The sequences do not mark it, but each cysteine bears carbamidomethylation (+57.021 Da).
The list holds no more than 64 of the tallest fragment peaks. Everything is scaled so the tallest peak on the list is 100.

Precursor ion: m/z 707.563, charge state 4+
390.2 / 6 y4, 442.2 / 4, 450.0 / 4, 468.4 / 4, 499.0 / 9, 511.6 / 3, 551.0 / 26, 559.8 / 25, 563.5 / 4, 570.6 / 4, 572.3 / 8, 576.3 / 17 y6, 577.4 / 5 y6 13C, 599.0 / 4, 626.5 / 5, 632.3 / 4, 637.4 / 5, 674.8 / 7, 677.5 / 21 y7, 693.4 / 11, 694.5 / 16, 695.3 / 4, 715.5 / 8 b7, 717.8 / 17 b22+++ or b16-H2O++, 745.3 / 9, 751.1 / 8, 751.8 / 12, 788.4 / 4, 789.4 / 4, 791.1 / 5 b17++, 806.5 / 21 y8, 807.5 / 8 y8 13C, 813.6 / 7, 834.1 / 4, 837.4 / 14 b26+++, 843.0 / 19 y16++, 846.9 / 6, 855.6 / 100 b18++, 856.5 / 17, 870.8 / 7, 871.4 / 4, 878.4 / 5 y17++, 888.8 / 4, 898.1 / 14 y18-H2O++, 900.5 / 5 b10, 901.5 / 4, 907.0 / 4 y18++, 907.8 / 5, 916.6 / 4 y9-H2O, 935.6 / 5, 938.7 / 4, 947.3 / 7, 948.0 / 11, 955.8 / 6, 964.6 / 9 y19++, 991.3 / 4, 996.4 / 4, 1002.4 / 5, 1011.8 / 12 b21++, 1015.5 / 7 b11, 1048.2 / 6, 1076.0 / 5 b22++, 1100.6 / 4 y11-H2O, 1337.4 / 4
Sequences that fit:
#1 KDEGEGVGGADGAGDHQEPSQETGEATAK [0.99]
Monoisotopic mass: 2826.2176 Da
Matched intensity: 51%
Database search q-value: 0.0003
Order taken from the database: K1-V7, G8-A10, G14-Q17, P19-Q21, G24-E25, T27-K29

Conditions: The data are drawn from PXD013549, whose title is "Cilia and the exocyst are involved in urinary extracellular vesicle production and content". Sample from Canis lupus familiaris. Experimental condition: strain: MDCK; material: extracellular vesicles from conditioned medium; medium: MEM with 5% exosome-depleted FBS; extract: ultracentrifugation pellet, tryptic digest. Enzymatic digestion was performed using trypsin. The instrument in this experiment was LTQ Orbitrap Elite. Fragment m/z values are accurate only to about 0.5.